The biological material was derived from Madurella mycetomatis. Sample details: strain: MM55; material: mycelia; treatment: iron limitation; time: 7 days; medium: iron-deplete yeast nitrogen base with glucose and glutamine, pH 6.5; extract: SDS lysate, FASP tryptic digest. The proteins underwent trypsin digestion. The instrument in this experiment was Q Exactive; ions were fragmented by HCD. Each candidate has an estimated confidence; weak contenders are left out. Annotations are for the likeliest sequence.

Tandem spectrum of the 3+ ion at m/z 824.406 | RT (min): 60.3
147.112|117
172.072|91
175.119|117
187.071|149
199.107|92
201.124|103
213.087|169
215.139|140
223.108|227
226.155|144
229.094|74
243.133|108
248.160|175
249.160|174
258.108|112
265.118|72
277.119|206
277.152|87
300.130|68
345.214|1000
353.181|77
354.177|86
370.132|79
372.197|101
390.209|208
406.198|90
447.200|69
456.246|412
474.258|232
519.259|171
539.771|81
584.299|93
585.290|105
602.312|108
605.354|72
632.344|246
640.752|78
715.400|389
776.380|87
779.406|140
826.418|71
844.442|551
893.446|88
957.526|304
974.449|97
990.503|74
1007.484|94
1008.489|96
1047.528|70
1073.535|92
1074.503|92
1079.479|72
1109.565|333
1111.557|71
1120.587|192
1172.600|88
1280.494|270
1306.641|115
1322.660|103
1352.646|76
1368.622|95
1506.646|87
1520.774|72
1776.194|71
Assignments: 147.112 y1, 172.072 internal GN, 187.071 internal GE, 199.107 internal PT, 215.139 internal EL-CO, 229.094 internal GGN, 243.133 internal EL, 248.160 y2, 249.160 internal YL-CO, 258.108 internal QE, 277.119 internal FE, 277.152 internal YL, 300.130 internal GGNA, 345.214 y3, 372.197 b4-H2O, 390.209 b4, 406.198 internal EYL, 456.246 y4-H2O, 474.258 y4, 519.259 b5, 539.771 b11²⁺, 584.299 y5-H2O, 585.290 y5-NH3, 602.312 y5, 632.344 b6, 715.400 y6, 779.406 b7, 826.418 y7-H2O, 844.442 y7, 893.446 b9, 957.526 y8, 1007.484 b10, 1008.489 b10 iso1, 1120.587 y9, 1306.641 y11
Sequences that fit:
1. GGKFELFGGNASGEYLELQEPTK | 99%
Molecular formula: C111H167N27O37
Calculated mass: 2470.2016 Da
Share of listed intensity explained: 67%
Backbone bonds with an ion: 17 of 22
Protein: Activator of Hsp90 ATPase AHSA1-like N-terminal domain-containing protein (MMYC01_209706, A0A175VRY3)
Residues: 234-256
Observed mass: 2470.196 Da
Order taken from the database: G1-F4, G13-E14